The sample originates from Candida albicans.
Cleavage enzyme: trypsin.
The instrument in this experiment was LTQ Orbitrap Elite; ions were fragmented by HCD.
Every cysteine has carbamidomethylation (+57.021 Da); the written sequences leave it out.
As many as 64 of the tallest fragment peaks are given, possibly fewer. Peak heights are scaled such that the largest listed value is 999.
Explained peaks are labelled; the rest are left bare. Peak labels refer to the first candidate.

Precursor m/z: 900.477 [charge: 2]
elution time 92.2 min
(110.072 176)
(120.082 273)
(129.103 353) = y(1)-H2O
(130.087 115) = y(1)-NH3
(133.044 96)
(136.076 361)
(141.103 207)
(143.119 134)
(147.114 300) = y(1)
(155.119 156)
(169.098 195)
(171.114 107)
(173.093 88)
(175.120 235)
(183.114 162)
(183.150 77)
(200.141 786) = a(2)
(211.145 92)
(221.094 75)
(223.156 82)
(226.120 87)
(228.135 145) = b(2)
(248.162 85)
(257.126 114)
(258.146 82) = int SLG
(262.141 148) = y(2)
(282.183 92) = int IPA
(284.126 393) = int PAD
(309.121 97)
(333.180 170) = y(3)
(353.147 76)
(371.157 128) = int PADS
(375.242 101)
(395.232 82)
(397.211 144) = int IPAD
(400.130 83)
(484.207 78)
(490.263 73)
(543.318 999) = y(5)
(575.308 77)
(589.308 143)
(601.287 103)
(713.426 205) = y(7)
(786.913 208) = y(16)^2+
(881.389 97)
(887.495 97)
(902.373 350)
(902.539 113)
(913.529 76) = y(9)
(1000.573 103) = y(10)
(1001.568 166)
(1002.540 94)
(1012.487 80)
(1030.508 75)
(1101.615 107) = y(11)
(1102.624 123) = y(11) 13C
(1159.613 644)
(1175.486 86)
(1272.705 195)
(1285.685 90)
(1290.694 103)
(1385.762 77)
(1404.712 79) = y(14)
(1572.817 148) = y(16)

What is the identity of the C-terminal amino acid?
Lysine, written K.

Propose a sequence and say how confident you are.
NIPADSTTSSLGIPLADK (prob. 99%)

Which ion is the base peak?
The ion at m/z 543.318 is y(5), corresponding to the last 5 residues (PLADK), charge 1+.